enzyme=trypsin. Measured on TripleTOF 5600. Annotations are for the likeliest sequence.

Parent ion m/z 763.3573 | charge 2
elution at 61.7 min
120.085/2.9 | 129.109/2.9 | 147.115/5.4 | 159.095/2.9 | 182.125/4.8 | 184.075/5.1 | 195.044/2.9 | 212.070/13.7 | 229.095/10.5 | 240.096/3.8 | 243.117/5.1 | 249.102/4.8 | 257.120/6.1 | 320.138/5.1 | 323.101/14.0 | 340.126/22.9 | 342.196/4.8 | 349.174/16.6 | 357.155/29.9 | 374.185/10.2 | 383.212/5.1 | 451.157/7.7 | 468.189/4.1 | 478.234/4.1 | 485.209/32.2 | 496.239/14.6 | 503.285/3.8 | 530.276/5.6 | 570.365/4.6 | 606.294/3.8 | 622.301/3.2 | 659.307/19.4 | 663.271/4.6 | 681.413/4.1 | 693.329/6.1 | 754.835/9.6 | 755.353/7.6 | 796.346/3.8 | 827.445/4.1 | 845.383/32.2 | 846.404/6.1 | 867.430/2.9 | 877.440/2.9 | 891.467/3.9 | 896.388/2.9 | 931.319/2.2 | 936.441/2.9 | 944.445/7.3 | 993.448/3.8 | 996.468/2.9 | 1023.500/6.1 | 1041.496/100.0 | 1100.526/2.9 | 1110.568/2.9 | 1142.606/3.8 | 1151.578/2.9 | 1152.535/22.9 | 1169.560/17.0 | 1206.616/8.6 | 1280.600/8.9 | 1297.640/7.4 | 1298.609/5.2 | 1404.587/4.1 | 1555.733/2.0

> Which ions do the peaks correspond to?
* 147.115 = y(1)
* 212.070 = b(2)-NH3
* 229.095 = b(2)
* 340.126 = b(3)-NH3
* 349.174 = y(3)
* 357.155 = b(3)
* 383.212 = PVW internal
* 468.189 = b(4)-NH3
* 478.234 = y(4)-H2O
* 485.209 = b(4)
* 496.239 = y(4)
* 659.307 = y(5)
* 754.835 = parent-NH3++
* 845.383 = y(6)
* 944.445 = y(7)
* 1023.500 = y(8)-H2O
* 1041.496 = y(8)
* 1152.535 = y(9)-NH3
* 1169.560 = y(9)
* 1280.600 = y(10)-NH3
* 1297.640 = y(10)

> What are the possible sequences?
NNQQPVWYFSDK (prob. 0.99)